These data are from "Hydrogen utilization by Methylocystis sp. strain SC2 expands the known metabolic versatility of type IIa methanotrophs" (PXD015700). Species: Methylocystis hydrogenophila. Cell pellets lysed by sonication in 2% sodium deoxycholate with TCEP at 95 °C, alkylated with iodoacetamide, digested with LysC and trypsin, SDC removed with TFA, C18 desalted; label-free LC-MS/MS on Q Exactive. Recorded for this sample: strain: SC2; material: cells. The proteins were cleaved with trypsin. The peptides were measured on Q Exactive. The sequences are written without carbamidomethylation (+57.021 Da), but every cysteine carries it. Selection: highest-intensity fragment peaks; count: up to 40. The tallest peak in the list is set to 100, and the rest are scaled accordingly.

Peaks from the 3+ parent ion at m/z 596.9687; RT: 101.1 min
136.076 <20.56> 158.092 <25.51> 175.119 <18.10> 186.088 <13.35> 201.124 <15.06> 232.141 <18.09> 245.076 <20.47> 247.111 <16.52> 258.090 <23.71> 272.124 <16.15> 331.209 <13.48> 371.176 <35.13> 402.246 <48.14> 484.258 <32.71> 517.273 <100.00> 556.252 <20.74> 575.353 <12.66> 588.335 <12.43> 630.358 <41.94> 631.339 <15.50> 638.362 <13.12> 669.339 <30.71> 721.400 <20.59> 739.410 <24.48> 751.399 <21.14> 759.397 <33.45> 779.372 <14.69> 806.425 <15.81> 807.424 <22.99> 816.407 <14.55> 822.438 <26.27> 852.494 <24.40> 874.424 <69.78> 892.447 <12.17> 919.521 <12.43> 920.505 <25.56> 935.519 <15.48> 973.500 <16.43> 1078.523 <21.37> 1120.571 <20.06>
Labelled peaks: a2 = 158.09 | y1 = 175.12 | b2 = 186.09 | y2 = 232.14 | internal DE = 245.08 | internal PC = 258.09 | y3 = 331.21 | internal PCI = 371.18 | y4 = 402.25 | internal PCII = 484.26 | y5 = 517.27 | b5 = 556.25 | y6 = 630.36 | b6 = 669.34 | y7 = 759.40 | b7 = 816.41 | y8 = 874.42 | y9 = 973.50 | y10 = 1120.57
Possible sequences:
1) NAPCIIFVDEIDAVGR (99%)
Calculated monoisotopic mass: 1787.8876 Da | Precursor error: -1.9 ppm | Matched intensity: 61% | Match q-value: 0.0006 | Observed mass: 1787.884 Da | Order not fixed by the main ion series: N1-A2, P3-I5